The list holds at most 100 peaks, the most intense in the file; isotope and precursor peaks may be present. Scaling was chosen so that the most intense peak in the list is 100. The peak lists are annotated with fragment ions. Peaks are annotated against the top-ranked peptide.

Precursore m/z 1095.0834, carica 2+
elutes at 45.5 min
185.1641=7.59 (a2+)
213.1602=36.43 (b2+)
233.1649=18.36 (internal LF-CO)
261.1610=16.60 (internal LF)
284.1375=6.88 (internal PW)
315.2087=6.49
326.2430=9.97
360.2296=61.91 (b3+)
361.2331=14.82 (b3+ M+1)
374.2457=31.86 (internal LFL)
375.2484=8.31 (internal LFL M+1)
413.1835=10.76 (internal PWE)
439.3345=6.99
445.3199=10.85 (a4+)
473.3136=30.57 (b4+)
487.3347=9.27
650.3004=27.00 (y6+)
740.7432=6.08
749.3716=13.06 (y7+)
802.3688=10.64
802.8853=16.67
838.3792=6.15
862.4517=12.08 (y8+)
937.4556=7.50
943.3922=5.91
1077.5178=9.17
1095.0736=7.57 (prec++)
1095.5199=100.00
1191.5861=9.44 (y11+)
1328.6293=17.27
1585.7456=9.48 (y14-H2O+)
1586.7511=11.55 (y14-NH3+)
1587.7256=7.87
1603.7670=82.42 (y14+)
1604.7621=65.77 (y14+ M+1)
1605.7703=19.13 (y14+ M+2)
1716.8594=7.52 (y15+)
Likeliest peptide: VLFLLPWENNTLVGTTDEK
Match confidence: probable
PTMs: none | Chemical formula: C101H157N23O31 | Monoisotopic mass: 2188.1416 Da | Bonds covered: 8 of 18 | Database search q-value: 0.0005

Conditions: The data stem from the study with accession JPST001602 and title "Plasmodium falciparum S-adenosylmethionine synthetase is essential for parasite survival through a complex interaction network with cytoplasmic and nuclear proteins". The sample: organism: Plasmodium falciparum; strain: NF54; extract: streptavidin pull-down of biotinylated proteins; method: nanoLC-MS/MS Orbitrap Exploris 480 DDA positive mode. Enzyme: trypsin. Fragmentation by HCD.